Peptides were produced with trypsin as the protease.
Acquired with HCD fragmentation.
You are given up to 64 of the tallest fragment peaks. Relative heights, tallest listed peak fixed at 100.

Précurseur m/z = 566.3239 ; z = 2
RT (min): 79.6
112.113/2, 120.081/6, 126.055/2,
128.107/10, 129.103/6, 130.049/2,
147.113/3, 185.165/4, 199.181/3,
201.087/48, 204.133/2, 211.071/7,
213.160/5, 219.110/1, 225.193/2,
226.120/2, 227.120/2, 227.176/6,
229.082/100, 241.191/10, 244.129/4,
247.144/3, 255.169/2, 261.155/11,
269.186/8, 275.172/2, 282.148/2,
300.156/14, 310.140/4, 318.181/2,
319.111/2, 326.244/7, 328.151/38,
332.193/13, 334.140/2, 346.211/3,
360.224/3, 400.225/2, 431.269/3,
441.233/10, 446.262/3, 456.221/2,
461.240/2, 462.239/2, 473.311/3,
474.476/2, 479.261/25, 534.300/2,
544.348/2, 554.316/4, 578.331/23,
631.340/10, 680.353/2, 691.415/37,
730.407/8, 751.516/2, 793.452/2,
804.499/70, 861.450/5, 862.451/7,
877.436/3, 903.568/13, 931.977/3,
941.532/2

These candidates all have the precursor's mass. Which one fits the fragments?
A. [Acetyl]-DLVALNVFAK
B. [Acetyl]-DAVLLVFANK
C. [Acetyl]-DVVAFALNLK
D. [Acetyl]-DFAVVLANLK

Option B, [Acetyl]-DAVLLVFANK. How many b and y ions match? 7 for A, 13 for B, 1 for C and 1 for D.

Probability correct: 0.99
Peak identities:
b2: 229.08
y7: 804.50
a2: 201.09
b3: 328.15
y6: 691.42
y4: 479.26
y5: 578.33
a3: 300.16
y8: 903.57
y3: 332.19
y2: 261.16
b4: 441.23
b2-H2O: 211.07
int. VLL: 326.24
y1-H2O: 129.10
immonium F: 120.08
int. LL: 227.18
int. VL: 213.16
b5: 554.32
int. VL-CO: 185.17
y2-NH3: 244.13
b3-H2O: 310.14
y1: 147.11
int. LL-CO: 199.18
int. LLVF: 473.31
int. VF: 247.14
int. LVFA: 431.27
y6^2: 346.21
y4-NH3: 462.24
int. VFA: 318.18
a1: 130.05